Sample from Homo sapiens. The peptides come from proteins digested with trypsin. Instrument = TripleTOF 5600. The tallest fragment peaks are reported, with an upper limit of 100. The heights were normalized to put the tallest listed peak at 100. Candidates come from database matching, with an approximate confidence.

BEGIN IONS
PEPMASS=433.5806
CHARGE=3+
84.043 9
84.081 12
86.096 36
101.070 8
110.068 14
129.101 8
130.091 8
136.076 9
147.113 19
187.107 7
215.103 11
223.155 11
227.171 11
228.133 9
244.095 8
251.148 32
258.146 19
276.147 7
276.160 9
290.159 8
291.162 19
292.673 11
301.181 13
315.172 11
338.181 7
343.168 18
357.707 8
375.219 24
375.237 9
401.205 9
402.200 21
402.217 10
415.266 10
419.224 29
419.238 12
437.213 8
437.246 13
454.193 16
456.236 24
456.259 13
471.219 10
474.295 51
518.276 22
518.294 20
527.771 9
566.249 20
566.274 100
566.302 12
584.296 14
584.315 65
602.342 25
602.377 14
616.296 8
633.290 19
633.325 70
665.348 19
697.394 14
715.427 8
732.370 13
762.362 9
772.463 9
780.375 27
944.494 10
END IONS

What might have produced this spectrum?
* ILQDGGLQVVEK: 99%

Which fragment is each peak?
y1 147.113; y2 276.160; y3 375.219; y4 474.295; y5 602.342; y6 715.427; y7 772.463; y9 944.494; b2 227.171; b6 584.296; b7 697.394; y1-H2O 129.101; y2-H2O 258.146; y5-H2O²⁺ 292.673; y10-H2O²⁺ 527.771; y11-H2O²⁺ 584.315; b6-H2O 566.302; internal GGL 228.133; E-H2O immonium 84.043; K-NH3 immonium 84.081; L/I immonium 86.096; Q immonium 101.070

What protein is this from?
D-3-phosphoglycerate dehydrogenase (PHGDH, O43175), residues 22 to 33.

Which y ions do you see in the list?
y1, y2, y3, y4, y5, y6, y7 and y9.

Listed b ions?
b2, b6 and b7.